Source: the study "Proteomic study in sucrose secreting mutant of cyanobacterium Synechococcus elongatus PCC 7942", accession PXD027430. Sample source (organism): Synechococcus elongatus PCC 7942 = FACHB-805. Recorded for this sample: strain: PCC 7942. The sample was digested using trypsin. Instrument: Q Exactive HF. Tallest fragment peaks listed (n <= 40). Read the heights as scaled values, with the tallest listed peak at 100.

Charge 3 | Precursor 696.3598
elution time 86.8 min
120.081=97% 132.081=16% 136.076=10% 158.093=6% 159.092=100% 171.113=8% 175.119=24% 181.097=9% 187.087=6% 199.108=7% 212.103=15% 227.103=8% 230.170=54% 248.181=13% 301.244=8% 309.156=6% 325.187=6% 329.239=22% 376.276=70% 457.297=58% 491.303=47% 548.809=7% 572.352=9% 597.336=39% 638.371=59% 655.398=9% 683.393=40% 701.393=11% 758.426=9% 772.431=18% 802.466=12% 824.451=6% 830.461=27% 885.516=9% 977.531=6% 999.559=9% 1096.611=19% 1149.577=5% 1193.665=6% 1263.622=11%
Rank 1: [TMT6plex]-VQPEFFGDGGWFDK[TMT6plex]
Match probability: 0.99
PTMs: a TMT 6/10/11-plex tag on the N-terminus and a TMT 6/10/11-plex tag on K14 | Intensity explained: 72% | Order not fixed by the main ion series: P3-E4, G7-D8
Matched peaks: 376.276 -> y1; 491.303 -> y2; 638.371 -> y3; 824.451 -> y4; 329.239 -> b1; 457.297 -> b2; 683.393 -> b4; 830.461 -> b5; 977.531 -> b6; 1149.577 -> b8; 1263.622 -> b10; 301.244 -> a1; 655.398 -> a4; 802.466 -> a5; 199.108 -> internal-PE-CO; 227.103 -> internal-PE; 120.081 -> F immonium; 159.092 -> W immonium; 230.170 -> intact tag